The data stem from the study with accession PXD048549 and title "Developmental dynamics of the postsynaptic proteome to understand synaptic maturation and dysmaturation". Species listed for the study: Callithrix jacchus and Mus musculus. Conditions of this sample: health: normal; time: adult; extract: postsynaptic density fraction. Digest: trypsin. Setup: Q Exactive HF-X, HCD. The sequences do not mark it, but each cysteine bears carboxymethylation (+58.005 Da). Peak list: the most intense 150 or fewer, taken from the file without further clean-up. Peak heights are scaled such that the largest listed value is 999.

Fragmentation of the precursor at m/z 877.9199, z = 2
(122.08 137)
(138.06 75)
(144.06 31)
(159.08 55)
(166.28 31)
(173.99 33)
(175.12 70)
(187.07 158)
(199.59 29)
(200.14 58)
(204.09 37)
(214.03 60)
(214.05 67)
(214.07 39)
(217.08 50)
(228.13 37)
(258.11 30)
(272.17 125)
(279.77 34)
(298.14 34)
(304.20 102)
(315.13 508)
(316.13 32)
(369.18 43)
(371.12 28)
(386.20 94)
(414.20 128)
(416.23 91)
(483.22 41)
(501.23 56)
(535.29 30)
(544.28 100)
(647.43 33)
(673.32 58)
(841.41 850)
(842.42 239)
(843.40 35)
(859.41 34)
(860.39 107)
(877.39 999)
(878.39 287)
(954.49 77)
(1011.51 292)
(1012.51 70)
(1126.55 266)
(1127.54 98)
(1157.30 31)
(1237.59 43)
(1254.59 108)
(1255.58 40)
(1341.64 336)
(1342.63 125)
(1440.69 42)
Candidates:
* GEQVSQN[Deamidated]GLPAEQGSPR: near certain, 99%
Monoisotopic mass: 1753.8231 Da; Precursor error: +1.2 ppm; Matched intensity: 61%; Backbone bonds with an ion: 13 of 16; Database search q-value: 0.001; Protein's organism: Callithrix jacchus; Neutral mass: 1753.825 Da; Order taken from the database: G1-E2, P10-A11, G14-S15
Fragment matches: a2 (159.08), y1 (175.12), b2 (187.07), int QV-CO (200.14), int QV (228.13), int EQ (258.11), y2 (272.17), int PAE (298.14), b3 (315.13), b3 iso1 (316.13), a4 (386.20), b4 (414.20), y4 (416.23), b5-H2O (483.22), b5 (501.23), y5 (544.28), y6 (673.32), y8 (841.41), y8 iso1 (842.42), y9 (954.49), y10 (1011.51), y10 iso1 (1012.51), y11 (1126.55), y12-NH3 (1237.59), y12 (1254.59), y12 iso1 (1255.58), y13 (1341.64), y14 (1440.69)